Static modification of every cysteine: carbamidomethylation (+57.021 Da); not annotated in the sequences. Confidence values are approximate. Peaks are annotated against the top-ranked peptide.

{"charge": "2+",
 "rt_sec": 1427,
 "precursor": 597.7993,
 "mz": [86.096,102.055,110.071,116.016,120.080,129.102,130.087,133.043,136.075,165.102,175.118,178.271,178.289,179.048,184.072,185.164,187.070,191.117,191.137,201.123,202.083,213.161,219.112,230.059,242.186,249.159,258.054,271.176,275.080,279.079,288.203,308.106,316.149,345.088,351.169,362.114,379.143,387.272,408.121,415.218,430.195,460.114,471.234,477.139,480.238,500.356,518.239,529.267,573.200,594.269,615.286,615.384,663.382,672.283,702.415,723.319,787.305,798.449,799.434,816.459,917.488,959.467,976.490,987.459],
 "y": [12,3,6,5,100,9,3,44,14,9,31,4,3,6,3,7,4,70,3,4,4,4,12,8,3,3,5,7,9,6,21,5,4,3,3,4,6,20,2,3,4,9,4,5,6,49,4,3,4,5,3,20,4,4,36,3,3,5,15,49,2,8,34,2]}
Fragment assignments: 175.12 -> y1; 288.20 -> y2; 387.27 -> y3; 500.36 -> y4; 615.38 -> y5; 702.42 -> y6; 816.46 -> y7; 976.49 -> y8; 219.11 -> b2; 379.14 -> b3; 271.18 -> y2-17; 798.45 -> y7-18; 799.43 -> y7-17; 959.47 -> y8-17; 480.24 -> y8-17(2+); 191.12 -> a2; 184.07 -> internal-NS-18; 185.16 -> internal-LV-28; 202.08 -> internal-NS; 213.16 -> internal-LV; 275.08 -> internal-CN; 308.11 -> internal-FC; 316.15 -> internal-SDL; 362.11 -> internal-CNS; 415.22 -> internal-SDLV; 430.20 -> internal-NSDL; 477.14 -> internal-CNSD; 86.10 -> imm L/I; 120.08 -> imm F; 133.04 -> imm C(cam)
Top hit: AFCNSDLVIR (85%) or AFCNSDIVIR (10%)
Matched intensity: 79%
Bond coverage: 8 of 9
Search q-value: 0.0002
Neutral mass: 1193.584 Da
Specificity: one end was not made by the enzyme

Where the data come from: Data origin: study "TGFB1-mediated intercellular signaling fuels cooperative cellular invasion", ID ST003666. The sample comes from Homo sapiens. The sample: material: conditioned medium; strain: leader subpopulation. Enzyme: trypsin. The instrument was Thermo Orbitrap Fusion Lumos Tribrid, and the fragmentation method was HCD.